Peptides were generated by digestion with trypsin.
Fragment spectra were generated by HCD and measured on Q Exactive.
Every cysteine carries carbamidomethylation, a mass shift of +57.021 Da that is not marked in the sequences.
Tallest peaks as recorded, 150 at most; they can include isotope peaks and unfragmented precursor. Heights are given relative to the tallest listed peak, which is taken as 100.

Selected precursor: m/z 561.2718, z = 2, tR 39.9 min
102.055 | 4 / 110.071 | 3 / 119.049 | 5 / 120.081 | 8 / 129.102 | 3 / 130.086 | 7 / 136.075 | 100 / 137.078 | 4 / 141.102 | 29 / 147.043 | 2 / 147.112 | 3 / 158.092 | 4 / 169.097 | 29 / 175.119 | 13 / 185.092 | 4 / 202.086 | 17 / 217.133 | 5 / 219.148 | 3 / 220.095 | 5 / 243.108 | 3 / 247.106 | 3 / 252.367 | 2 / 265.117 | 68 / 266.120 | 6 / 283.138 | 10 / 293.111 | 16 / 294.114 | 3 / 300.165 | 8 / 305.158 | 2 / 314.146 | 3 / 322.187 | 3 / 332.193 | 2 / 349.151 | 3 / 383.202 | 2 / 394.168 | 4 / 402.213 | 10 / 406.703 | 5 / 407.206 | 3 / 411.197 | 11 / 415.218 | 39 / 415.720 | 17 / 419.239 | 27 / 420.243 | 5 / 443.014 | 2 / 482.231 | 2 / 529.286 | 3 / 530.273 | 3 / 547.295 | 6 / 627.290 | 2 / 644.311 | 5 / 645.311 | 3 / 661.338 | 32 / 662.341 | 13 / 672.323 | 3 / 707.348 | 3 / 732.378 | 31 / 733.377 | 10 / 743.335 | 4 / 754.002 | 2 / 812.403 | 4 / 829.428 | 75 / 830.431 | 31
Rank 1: YEPANQPFR (confident, 99%)
PTMs: none
Elemental formula: C51H72N14O15
Monoisotopic mass: 1120.5302 Da
Precursor mass error: -1.0 ppm
Share of listed intensity explained: 86%
Backbone bonds with an ion: 7 of 8
Observed mass: 1120.529 Da
Residues the ladder does not order: Y1-E2
Labelled peaks:
mz,ion
102.055,immonium E
120.081,immonium F
136.075,immonium Y
137.078,immonium Y 13C
141.102,internal PA-CO
158.092,y1-NH3
169.097,internal PA
175.119,y1
243.108,internal NQ
265.117,a2
266.120,a2 13C
283.138,internal PAN
293.111,b2
294.114,b2 13C
305.158,y2-NH3
314.146,internal ANQ
322.187,y2
402.213,y3-NH3
406.703,y7-NH3²⁺
407.206,y7-NH3²⁺ 13C
411.197,internal PANQ
415.218,y7²⁺
415.720,y7²⁺ 13C
419.239,y3
420.243,y3 13C
529.286,y4-H2O
530.273,y4-NH3
547.295,y4
644.311,y5-NH3
645.311,y5-NH3 13C
661.338,y5
662.341,y5 13C
732.378,y6
733.377,y6 13C
812.403,y7-NH3
829.428,y7
830.431,y7 13C